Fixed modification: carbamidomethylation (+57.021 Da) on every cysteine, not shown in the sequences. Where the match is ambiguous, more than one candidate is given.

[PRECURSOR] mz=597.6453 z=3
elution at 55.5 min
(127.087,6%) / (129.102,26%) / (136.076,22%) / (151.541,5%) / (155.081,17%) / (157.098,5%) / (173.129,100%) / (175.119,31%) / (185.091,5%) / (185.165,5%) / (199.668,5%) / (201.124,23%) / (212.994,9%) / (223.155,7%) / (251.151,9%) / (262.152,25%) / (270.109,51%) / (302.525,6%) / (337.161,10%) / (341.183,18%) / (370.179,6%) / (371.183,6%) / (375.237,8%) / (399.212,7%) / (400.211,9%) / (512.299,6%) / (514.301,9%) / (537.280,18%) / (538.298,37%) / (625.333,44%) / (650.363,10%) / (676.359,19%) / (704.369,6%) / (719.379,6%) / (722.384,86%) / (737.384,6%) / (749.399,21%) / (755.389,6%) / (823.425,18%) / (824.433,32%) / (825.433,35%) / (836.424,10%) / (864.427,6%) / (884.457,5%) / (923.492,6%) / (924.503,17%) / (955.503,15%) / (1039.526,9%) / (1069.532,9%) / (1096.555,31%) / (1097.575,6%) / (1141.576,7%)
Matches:
1) SIAQHISFANPSYLSR - 0.99
Mass error: +1.6 ppm
Explained intensity: 57%
Source protein: Translation elongation factor Ts (tsf, A0ACD4B1G6)
Measured neutral mass: 1789.914 Da
Interpreted peaks: {"175.119": "y1", "262.152": "y2", "375.237": "y3", "538.298": "y4", "625.333": "y5", "722.384": "y6", "836.424": "y7", "1141.576": "y10", "201.124": "b2", "400.211": "b4", "537.280": "b5", "650.363": "b6", "737.384": "b7", "884.457": "b8", "955.503": "b9", "1069.532": "b10", "704.369": "y6-18", "719.379": "b7-18", "173.129": "a2", "157.098": "internal PS-28", "185.091": "internal PS", "223.155": "internal HI-28", "251.151": "internal HI", "337.161": "internal AQH", "136.076": "immonium Y"}

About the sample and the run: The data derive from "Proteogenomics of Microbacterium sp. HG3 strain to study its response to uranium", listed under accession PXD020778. Sample from Microbacterium sp. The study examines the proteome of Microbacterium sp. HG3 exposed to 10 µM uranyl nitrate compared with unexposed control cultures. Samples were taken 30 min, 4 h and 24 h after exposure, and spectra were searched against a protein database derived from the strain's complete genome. Sample conditions: strain: HG3. Protease for the digest: trypsin. MS/MS acquired on Q Exactive HF.